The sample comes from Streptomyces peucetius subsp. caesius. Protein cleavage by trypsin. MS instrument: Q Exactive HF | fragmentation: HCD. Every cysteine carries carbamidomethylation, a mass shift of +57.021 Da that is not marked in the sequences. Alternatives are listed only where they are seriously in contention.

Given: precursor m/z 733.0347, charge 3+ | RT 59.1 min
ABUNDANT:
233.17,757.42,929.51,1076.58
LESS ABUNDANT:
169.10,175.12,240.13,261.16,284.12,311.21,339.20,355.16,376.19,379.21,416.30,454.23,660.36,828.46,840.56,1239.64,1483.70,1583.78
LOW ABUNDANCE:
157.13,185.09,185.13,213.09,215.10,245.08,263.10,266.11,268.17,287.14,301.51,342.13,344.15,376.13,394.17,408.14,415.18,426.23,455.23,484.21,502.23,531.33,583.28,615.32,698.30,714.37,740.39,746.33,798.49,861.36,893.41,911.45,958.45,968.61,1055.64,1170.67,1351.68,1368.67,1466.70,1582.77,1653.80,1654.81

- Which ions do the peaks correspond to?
  175.12 [y1 +R], 416.30 [y3 +IK], 531.33 [y4 +D], 660.36 [y5 +E], 757.42 [y6 +P], 379.21 [y6++], 828.46 [y7 +A], 929.51 [y8 +T], 1076.58 [y9 +F], 1239.64 [y10 +Y], 1368.67 [y11 +E], 1483.70 [y12 +D], 1582.77 [y13 +V], 1653.80 [y14 +A], 911.45 [y16++ +PA], 261.16 [b2 +IF], 376.19 [b3 +D], 615.32 [b6 +PAA], 714.37 [b7 +V], 958.45 [b9 +DE], 740.39 [y6-NH3], 455.23 [b4-H2O], 233.17 [a2], 169.10 [internal PA], 185.09 [internal DP-CO], 213.09 [internal DP], 215.10 [internal VD], 240.13 [internal PAA], 245.08 [internal DE], 263.10 [internal FD], 284.12 [internal DPA], 339.20 [internal PAAV], 342.13 [internal PED], 344.15 [internal VDE], 355.16 [internal DPAA], 408.14 [internal DEY], 415.18 [internal AVDE], 454.23 [internal PAAVD], 1583.78 [y13 13C], 1654.81 [y14 13C]

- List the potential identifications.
  IFDPAAVDEYFTAPEDIKR [99%]